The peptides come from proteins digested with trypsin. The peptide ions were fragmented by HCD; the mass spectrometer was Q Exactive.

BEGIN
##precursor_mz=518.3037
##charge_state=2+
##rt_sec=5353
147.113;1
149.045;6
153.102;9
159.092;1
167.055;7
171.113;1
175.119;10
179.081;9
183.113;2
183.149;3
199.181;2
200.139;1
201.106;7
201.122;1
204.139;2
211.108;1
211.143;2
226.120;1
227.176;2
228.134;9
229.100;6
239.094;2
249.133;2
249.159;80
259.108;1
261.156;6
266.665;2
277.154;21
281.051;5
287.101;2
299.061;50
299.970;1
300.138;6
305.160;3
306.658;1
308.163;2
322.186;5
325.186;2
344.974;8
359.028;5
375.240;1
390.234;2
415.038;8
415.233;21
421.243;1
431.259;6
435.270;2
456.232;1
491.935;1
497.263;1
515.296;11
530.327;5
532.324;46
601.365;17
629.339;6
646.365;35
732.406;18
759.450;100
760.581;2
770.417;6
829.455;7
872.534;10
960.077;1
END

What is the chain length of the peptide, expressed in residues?
Number of residues: 8.

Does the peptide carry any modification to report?
No reportable modification.

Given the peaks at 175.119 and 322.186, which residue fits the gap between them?
Gap 147.067: phenylalanine (F), residue mass 147.068.

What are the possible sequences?
YILNPLFR
Chance of being right: 99%

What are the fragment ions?
- 175.119: y1
- 322.186: y2
- 435.270: y3
- 532.324: y4
- 266.665: y4^2
- 646.365: y5
- 759.450: y6
- 872.534: y7
- 277.154: b2
- 390.234: b3
- 305.160: y2-17
- 515.296: y4-17
- 629.339: y5-17
- 249.159: a2
- 183.149: PL-28 internal
- 199.181: IL-28 internal
- 200.139: LN-28 internal
- 211.143: PL internal
- 227.176: IL internal
- 228.134: LN internal
- 325.186: LNP internal

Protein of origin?
Zinc finger CCCH-type antiviral protein 1 (Zc3hav1, Q8K3Y6), residues 574 to 581; number of other genes with the same peptide: 1.